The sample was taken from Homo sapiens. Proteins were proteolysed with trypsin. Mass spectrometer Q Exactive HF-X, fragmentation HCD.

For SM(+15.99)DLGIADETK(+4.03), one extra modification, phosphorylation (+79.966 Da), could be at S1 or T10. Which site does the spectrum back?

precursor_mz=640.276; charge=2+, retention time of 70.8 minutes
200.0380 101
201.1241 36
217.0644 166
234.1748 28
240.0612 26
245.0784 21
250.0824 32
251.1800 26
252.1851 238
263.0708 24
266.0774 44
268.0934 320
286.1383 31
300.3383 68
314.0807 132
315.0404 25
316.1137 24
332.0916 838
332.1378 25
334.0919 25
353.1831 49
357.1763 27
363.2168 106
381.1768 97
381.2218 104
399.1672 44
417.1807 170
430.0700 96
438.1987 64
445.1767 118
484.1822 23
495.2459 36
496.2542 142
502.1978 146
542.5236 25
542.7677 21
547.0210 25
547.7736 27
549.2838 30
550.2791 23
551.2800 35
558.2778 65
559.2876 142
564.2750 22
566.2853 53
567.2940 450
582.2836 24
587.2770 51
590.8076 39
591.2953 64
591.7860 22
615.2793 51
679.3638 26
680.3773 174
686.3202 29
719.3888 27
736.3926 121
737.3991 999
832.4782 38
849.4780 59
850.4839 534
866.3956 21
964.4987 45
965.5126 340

Judged by y_5 at 567.2940, y_7 at 737.3991 and y_8 at 850.4839, the fit is to S1 and not to T10. The modification resides on S1; written in full, S(+79.97)M(+15.99)DLGIADETK(+4.03).

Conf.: confident
Fragment assignments: 737.3991 y_7, 332.0916 b_3-H3PO4, 850.4839 y_8, 567.2940 y_5, 965.5126 y_9, 252.1851 y_2, 680.3773 y_6, 217.0644 b_2-H3PO4, 502.1978 b_5-H3PO4, 496.2542 y_4, 445.1767 b_4-H3PO4, 363.2168 y_3-H2O, 381.2218 y_3, 430.0700 b_3, 591.2953 parent-H3PO4^2, 615.2793 b_6-H3PO4, 832.4782 y_8-H2O, 286.1383 DLG internal, 549.2838 y_5-H2O, 686.3202 b_7-H3PO4, 234.1748 y_2-H2O, 719.3888 y_7-H2O, 357.1763 GIAD internal, 547.7736 y_10-H2O^2, 315.0404 b_2, 263.0708 M(+15.99)D internal, 316.1137 ADE internal, 245.0784 DE internal